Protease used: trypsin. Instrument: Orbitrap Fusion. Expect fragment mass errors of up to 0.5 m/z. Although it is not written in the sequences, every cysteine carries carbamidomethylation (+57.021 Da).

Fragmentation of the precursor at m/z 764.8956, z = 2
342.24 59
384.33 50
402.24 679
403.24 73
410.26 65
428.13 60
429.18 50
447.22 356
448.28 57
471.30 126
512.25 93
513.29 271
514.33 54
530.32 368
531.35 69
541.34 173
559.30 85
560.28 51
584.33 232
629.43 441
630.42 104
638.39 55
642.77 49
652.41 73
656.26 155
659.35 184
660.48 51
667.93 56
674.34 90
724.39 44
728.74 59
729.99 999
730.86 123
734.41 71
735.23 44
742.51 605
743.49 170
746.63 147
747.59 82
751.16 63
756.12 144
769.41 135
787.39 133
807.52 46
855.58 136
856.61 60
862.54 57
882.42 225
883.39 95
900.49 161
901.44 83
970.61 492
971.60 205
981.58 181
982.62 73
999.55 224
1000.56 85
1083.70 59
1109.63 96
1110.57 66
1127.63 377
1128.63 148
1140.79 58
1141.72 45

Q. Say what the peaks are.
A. y4 402.24; y5 530.32; y6 629.43; y7 742.51; y8 855.58; y9 970.61; y10 1083.70; y11 1140.79; b6 559.30; b7 674.34; b8 787.39; b9 900.49; b10 999.55; b11 1127.63; y4-H2O 384.33; y5-H2O 512.25; y5-NH3 513.29; y7-H2O 724.39; b5-H2O 428.13; b6-H2O 541.34; b7-H2O 656.26; b8-H2O 769.41; b9-H2O 882.42; b10-H2O 981.58; b11-H2O 1109.63; precursor-H2O²⁺ 756.12; y4 13C 403.24; y5-NH3 13C 514.33; y6 13C 630.42; y7 13C 743.49; y8 13C 856.61; b9-H2O 13C 883.39; b9 13C 901.44; y9 13C 971.60; b10-H2O 13C 982.62; b10 13C 1000.56; b11 13C 1128.63; y11 13C 1141.72

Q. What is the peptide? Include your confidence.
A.
* EDGSGIDIIVQPGTK: 0.99

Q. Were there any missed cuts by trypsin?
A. The peptide contains none.

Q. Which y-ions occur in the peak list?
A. y4, y5, y6, y7, y8, y9, y10 and y11.

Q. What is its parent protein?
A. Cysteine desulfurase activator complex subunit SufB (ELLFYP34_00500, A0A6N3FNG3), residues 52 to 66 (not unique: other genes encoding it, 1).

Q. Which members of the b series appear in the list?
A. b6, b7, b8, b9, b10 and b11.